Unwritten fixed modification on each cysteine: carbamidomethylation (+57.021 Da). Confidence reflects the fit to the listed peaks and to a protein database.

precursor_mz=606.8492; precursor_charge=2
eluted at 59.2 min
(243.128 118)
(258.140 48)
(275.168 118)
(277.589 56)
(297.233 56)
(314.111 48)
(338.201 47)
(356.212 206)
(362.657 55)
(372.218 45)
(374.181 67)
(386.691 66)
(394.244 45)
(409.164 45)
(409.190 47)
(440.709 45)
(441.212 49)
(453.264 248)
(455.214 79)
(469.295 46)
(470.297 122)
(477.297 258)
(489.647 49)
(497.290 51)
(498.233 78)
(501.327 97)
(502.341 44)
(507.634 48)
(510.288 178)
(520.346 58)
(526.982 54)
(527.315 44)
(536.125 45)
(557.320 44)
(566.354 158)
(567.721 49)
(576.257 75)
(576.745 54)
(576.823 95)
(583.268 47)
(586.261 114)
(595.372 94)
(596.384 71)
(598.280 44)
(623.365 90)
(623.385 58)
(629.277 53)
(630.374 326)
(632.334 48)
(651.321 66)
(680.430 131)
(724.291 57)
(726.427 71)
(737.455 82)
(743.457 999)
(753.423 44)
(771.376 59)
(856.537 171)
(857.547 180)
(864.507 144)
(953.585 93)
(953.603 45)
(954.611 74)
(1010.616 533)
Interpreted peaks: 275.168 = y2+ +QK; 501.327 = y4+ +IL; 630.374 = y5+ +E; 743.457 = y6+ +L; 856.537 = y7+ +I; 953.603 = y8+ +P; 477.297 = y8++; 1010.616 = y9+ +G; 258.140 = y2-NH3+; 726.427 = y6-NH3+; 497.290 = y9-NH3++; 338.201 = internal-ILE-H2O; 356.212 = internal-ILE; 453.264 = internal-PILE; 469.295 = internal-ILEI; 857.547 = y7+ 13C
Interpretation: AMGPILEILQK [0.99]
PTMs: none
Chemical formula: C55H97N13O15S
Matched intensity: 50%
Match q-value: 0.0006
Neutral mass: 1211.684 Da

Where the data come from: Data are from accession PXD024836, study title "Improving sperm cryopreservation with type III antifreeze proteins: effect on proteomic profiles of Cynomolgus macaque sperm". Conditions of this sample: organism: Macaca fascicularis; material: sperm. Protein cleavage by trypsin. Source instrument: timsTOF Pro.